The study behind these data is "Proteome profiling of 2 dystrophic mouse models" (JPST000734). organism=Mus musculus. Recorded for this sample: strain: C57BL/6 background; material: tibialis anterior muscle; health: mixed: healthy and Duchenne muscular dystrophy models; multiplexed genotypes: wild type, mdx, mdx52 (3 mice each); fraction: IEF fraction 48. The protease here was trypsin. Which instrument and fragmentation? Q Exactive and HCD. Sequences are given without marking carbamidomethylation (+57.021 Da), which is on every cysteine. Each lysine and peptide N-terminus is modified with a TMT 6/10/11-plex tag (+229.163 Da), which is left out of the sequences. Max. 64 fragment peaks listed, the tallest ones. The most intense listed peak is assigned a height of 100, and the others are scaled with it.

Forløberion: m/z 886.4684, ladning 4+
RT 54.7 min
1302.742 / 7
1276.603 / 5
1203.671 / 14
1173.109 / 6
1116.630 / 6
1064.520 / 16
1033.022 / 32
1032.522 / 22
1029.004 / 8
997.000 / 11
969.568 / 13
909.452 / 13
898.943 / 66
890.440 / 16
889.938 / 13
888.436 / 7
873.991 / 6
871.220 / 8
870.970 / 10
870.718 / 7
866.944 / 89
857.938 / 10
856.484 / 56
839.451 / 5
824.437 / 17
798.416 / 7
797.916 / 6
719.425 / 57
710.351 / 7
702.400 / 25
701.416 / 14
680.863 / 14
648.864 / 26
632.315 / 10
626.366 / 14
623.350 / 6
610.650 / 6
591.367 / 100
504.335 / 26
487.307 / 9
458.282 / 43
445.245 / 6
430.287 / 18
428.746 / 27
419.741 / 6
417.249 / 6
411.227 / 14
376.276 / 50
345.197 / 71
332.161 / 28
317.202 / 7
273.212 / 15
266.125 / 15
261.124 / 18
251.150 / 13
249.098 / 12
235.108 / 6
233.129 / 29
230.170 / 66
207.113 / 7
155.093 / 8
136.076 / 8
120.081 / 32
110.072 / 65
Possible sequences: {"DLPAM(ox)DKDSFSDPYAIVSFLHQSQK": "99%"}
Error: +2.1 ppm
Matched intensity: 77%
Backbone bonds with an ion: 19 of 24
Stretches of unproven order: P3-A4, M5-D6, S9-F10, S11-D12, P13-Y14
Peak identities:
  110.07 imm(H)
  120.08 imm(F)
  136.08 imm(Y)
  207.11 internal SF-CO
  230.17 whole tag
  233.13 internal PY-CO
  235.11 internal SF
  251.15 internal LH
  261.12 internal PY
  266.13 internal HQ
  317.20 a1+
  332.16 internal PYA
  345.20 b1+
  376.28 y1+
  419.74 y5-H2O++
  428.75 y5++
  430.29 a2+
  445.25 internal PYAI
  458.28 b2+
  487.31 y2-NH3+
  504.34 y2+
  591.37 y3+
  623.35 b7++
  626.37 b4+
  680.86 b8++
  701.42 y4-H2O+
  702.40 y4-NH3+
  719.43 y4+
  797.92 b10++
  798.42 b10++ iso1
  824.44 b6-CH4SO+
  839.45 y5-NH3+
  856.48 y5+
  873.99 y13++
  888.44 b6+
  889.94 b12-H2O++
  890.44 b12-H2O++ iso1
  898.94 b12++
  969.57 y6+
  1029.00 b14++
  1064.52 b15++
  1116.63 y7+
  1203.67 y8+
  1302.74 y9+